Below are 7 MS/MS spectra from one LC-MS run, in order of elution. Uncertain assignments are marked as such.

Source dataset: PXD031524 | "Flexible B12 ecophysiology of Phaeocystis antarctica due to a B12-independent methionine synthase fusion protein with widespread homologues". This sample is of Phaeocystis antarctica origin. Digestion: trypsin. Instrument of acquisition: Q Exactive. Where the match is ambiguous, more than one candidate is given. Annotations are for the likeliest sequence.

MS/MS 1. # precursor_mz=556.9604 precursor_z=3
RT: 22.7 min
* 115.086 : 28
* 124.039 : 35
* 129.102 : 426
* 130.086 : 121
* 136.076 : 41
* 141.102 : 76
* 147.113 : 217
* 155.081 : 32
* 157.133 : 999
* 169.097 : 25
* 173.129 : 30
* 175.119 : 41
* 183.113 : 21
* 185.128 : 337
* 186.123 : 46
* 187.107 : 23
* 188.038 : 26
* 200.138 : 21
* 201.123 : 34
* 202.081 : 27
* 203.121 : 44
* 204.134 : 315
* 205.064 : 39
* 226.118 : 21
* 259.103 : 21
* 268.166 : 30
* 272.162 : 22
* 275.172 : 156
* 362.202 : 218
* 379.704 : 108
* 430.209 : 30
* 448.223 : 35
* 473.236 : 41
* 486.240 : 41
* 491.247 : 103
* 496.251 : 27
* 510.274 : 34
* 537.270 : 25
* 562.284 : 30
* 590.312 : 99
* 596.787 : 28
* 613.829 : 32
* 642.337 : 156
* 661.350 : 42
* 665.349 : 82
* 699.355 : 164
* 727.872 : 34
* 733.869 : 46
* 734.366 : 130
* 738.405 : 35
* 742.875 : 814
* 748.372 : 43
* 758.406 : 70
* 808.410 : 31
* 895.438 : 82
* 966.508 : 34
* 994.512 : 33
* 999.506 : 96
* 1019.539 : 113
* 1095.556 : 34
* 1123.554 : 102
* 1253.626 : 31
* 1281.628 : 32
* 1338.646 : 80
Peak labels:
147.113 → y1 +K
204.134 → y2 +G
275.172 → y3 +A
362.202 → y4 +S
491.247 → y5 +E
590.312 → y6 +V
661.350 → y7 +A
758.406 → y8 +P
379.704 → y8²⁺
999.506 → y11 +PGS
613.829 → y13²⁺ +AR
642.337 → y14²⁺ +G
699.355 → y15²⁺ +N
742.875 → y16²⁺ +S
185.128 → b2 +AL
272.162 → b3 +S
129.102 → y1-H2O
130.086 → y1-NH3
186.123 → y2-H2O
187.107 → y2-NH3
473.236 → y5-H2O
733.869 → y16-H2O²⁺
734.366 → y16-NH3²⁺
496.251 → b6-H2O
157.133 → a2
141.102 → int PA-CO
155.081 → int PG
169.097 → int PA
173.129 → int LS-CO
183.113 → int LS-H2O
201.123 → int LS
202.081 → int SN
259.103 → int SNG
268.166 → int PAV
Leading candidate: ALSNGARPGSPAVESAGK
Estimated probability: 0.99
Precursor mass error: +0.2 ppm
Protein match: Uncharacterized protein (PANT1444_LOCUS12258, A0A7S0ERJ9)
Protein positions: 153-170
Taxon: Phaeocystis antarctica
Order not shown by the fragments: A1-L2, A6-R7, P8-S10

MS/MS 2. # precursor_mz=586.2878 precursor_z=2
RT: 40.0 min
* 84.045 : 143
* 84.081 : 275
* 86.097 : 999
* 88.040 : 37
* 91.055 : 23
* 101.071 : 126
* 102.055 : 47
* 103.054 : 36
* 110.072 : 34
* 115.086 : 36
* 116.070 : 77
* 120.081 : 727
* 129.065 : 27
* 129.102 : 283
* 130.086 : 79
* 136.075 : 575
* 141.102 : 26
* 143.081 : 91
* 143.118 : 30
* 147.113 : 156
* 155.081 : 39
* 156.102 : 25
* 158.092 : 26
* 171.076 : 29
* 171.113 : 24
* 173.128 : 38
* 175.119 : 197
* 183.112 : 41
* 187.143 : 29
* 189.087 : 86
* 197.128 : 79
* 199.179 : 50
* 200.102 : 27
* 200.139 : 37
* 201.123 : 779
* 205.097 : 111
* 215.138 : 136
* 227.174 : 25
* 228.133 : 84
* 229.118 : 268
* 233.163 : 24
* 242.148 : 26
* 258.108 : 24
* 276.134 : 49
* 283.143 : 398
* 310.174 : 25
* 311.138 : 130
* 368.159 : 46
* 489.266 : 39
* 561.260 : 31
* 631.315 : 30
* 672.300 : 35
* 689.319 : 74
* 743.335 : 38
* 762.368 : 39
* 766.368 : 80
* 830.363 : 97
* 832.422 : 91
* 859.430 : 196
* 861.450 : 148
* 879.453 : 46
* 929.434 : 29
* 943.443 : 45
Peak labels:
147.113 → y1 +K
310.174 → y2 +Y
672.300 → y5 +NTM[+15.9949]
743.335 → y6 +A
830.363 → y7 +S
943.443 → y8 +L
229.118 → b2 +DI
129.102 → y1-H2O
130.086 → y1-NH3
766.368 → y7-CH4SO
879.453 → y8-CH4SO
88.040 → a1
201.123 → a2
199.179 → int IL-CO
227.174 → int IL
84.081 → immonium K-NH3
86.097 → immonium L/I
136.075 → immonium Y
Leading candidate: DILSANTM[+15.9949]YK
Estimated probability: 0.99
Precursor mass error: +1.7 ppm
Protein match: Uncharacterized protein (PANT1444_LOCUS8815, A0A7S0EL18)
Protein positions: 301-310
Taxon: Phaeocystis antarctica
Order not shown by the fragments: D1-I2, N6-M8

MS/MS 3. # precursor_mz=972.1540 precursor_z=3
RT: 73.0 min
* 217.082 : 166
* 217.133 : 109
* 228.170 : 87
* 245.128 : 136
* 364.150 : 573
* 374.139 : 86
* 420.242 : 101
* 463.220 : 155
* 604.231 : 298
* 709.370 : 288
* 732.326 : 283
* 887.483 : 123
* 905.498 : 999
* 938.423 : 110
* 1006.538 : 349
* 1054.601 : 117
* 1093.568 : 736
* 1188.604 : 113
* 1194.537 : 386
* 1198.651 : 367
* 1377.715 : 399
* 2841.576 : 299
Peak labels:
420.242 → y4
709.370 → y7 +TTS
905.498 → y9 +PV
1006.538 → y10 +T
1093.568 → y11 +S
1377.715 → y14 +GNL
217.082 → b2 +SE
364.150 → b3 +F
463.220 → b4 +V
1194.537 → b10
887.483 → y9-H2O
217.133 → int PF-CO
228.170 → int VK
245.128 → int PF
604.231 → int PYNND
Leading candidate: SEFVKPYNNDPFVGNLSTPVTTSTATK
Estimated probability: 0.90
Precursor mass error: +0.2 ppm
Protein match: Photosystem I reaction center subunit XI (psaL, G9FI92)
Protein positions: 2-28
Taxon: Phaeocystis antarctica
Order not shown by the fragments: S1-E2, K5-D10, P11-V13, G14-L16, P19-V20, T21-S23, T24-K27

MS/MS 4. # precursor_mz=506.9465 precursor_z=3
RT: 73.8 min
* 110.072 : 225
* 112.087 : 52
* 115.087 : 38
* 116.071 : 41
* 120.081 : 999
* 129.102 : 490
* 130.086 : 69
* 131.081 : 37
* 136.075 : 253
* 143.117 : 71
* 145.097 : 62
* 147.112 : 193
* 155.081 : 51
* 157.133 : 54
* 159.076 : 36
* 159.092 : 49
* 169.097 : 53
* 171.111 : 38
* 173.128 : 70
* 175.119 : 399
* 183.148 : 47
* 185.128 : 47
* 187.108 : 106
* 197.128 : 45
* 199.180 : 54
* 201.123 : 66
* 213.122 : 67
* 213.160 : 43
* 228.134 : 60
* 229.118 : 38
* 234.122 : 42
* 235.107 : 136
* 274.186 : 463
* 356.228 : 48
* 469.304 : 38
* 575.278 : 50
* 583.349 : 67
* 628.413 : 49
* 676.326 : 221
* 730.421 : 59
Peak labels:
175.119 → y1 +R
274.186 → y2 +V
575.278 → y5 +ADD
676.326 → y6 +T
356.228 → b4
469.304 → b5 +I
583.349 → b6 +N
730.421 → b7 +F
169.097 → b2-NH3
143.117 → int VA-CO
157.133 → int AI-CO
171.111 → int VA
185.128 → int AI
228.134 → int IN
112.087 → immonium R-NH3
120.081 → immonium F
Leading candidate: KGVAINFLTADDVR
Estimated probability: 0.99
Precursor mass error: -1.7 ppm
Protein match: RNA helicase (PANT1444_LOCUS18692, A0A6T7TRS1)
Protein positions: 358-371
Taxon: Phaeocystis antarctica
Order not shown by the fragments: K1-A4, A10-D12

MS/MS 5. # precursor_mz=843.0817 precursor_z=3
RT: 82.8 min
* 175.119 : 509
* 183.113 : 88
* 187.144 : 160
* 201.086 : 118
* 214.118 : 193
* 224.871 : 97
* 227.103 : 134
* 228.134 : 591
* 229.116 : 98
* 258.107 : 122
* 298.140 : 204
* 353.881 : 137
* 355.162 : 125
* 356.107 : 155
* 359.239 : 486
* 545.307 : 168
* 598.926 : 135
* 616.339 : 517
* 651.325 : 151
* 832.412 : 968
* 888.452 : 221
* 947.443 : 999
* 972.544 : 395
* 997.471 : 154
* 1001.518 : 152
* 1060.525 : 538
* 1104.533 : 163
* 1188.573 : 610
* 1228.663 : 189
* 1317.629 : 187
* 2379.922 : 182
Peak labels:
175.119 → y1 +R
359.239 → y3 +AL
545.307 → y5 +AD
616.339 → y6 +A
832.412 → y8 +SE
947.443 → y9 +D
1060.525 → y10 +L
1188.573 → y12 +GA
1317.629 → y13 +E
228.134 → b2 +LN
201.086 → int AE
214.118 → int AAA
229.116 → int LD
258.107 → int AEG
298.140 → int PAE
355.162 → int PAEG
Leading candidate: LNLNSTPAEGAAAEGALDSEAADALR
Estimated probability: 0.90
Precursor mass error: +1.4 ppm
Protein match: Histidine kinase/HSP90-like ATPase domain-containing protein (PANT1444_LOCUS3970, A0A7S0E610)
Protein positions: 545-570
Taxon: Phaeocystis antarctica
Order not shown by the fragments: L1-N2, L3-A13, G15-A16, S19-E20, A22-D23, A24-L25

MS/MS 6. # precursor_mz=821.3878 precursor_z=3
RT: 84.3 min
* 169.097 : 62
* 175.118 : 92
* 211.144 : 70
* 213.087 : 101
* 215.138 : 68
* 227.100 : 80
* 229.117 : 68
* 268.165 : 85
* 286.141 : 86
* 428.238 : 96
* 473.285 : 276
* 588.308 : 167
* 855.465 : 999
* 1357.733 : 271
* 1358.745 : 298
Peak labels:
175.118 → y1 +R
473.285 → y4 +ANL
588.308 → y5 +D
855.465 → y8 +PGL
428.238 → y8²⁺
213.087 → int DP
229.117 → int LD
268.165 → int PGL
286.141 → int IGD
Leading candidate: AAIGDPDSIFNEETM[+15.9949]PGLDANLR
Estimated probability: 0.60

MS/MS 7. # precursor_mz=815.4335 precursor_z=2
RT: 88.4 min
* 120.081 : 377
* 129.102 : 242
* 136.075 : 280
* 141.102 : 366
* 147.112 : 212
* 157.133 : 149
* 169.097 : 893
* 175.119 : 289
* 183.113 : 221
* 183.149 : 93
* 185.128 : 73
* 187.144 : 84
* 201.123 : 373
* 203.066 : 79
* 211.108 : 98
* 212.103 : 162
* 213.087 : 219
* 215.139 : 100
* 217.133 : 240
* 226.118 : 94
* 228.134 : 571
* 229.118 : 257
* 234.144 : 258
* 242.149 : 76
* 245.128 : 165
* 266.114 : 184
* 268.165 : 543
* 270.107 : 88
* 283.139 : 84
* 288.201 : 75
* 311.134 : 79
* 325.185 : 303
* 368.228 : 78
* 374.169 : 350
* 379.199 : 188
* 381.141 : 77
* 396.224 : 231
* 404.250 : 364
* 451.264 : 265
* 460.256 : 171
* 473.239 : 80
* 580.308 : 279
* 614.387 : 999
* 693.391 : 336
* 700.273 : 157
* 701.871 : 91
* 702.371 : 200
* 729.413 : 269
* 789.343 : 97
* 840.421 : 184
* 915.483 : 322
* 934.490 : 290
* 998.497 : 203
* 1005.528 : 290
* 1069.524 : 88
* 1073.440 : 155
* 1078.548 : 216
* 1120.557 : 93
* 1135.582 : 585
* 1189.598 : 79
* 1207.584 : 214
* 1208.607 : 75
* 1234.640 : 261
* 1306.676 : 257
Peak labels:
147.112 → y1 +K
234.144 → y2 +S
404.250 → y4 +GL
614.387 → y6 +PI
729.413 → y7 +D
915.483 → y8 +W
1078.548 → y9 +Y
1135.582 → y10 +G
1234.640 → y11 +V
701.871 → y13²⁺ +PA
228.134 → b2 +LN
325.185 → b3 +P
396.224 → b4 +A
129.102 → y1-H2O
211.108 → b2-NH3
379.199 → b4-NH3
1208.607 → b11-H2O
368.228 → a4
268.165 → int PAV
283.139 → int NPA
136.075 → immonium Y
Leading candidate: LNPAVGYWDPIGLSK
Estimated probability: 0.99
Precursor mass error: -2.3 ppm
Protein match: Chloroplast light harvesting protein (PANT1444_LOCUS19398, A0A7S0I1R4)
Protein positions: 43-57
Taxon: Phaeocystis antarctica
Order not shown by the fragments: L1-N2, P10-I11, G12-L13